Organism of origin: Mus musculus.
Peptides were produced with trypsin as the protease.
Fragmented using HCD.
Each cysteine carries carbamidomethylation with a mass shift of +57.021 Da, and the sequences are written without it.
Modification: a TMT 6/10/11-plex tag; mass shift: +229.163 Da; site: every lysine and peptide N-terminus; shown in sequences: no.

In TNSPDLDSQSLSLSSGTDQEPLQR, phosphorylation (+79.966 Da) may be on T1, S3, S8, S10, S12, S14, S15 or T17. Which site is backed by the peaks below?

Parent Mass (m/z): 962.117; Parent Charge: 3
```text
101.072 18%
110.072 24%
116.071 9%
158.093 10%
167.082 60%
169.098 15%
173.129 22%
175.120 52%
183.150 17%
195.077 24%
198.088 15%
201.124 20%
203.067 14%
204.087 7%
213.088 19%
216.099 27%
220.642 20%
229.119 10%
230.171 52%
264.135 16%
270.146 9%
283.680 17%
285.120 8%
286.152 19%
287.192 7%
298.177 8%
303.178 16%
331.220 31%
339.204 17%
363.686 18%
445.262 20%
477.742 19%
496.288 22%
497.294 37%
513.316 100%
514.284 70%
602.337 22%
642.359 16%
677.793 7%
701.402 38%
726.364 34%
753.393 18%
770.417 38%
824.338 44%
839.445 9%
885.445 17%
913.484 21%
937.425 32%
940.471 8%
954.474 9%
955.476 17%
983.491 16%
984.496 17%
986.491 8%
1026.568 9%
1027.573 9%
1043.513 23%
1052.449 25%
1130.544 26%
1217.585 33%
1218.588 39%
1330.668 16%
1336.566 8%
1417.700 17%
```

S3 carries the modification: TNS[Phospho]PDLDSQSLSLSSGTDQEPLQR. b1 at 331.220 and b2 at 445.262 can be explained by S3 but not by T1. The modification must be on S3, not on S8, to fit b5 at 824.338, b6 at 937.425 and b7 at 1052.449. b5 at 824.338, b6 at 937.425 and b7 at 1052.449 can be matched with the modification on S3, but not with it on S10.

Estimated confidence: very high, 99%
Fragment ions:
  175.120 y1
  303.178 y2
  513.316 y4
  642.359 y5
  770.417 y6
  885.445 y7
  986.491 y8
  1043.513 y9
  1130.544 y10
  1217.585 y11
  1330.668 y12
  1417.700 y13
  331.220 b1
  445.262 b2
  824.338 b5
  937.425 b6
  1052.449 b7
  158.093 y1-NH3
  286.152 y2-NH3
  496.288 y4-NH3
  753.393 y6-NH3
  514.284 b3-H3PO4
  726.364 b5-H3PO4
  839.445 b6-H3PO4
  954.474 b7-H3PO4
  1336.566 b10-H2O
  173.129 internal SL-CO
  198.088 internal SQ-H2O
  201.124 internal SL
  203.067 internal DS
  213.088 internal PD
  216.099 internal SQ
  229.119 internal DL
  339.204 internal PLQ
  101.072 Q immonium
  230.171 intact tag
  1218.588 y11 13C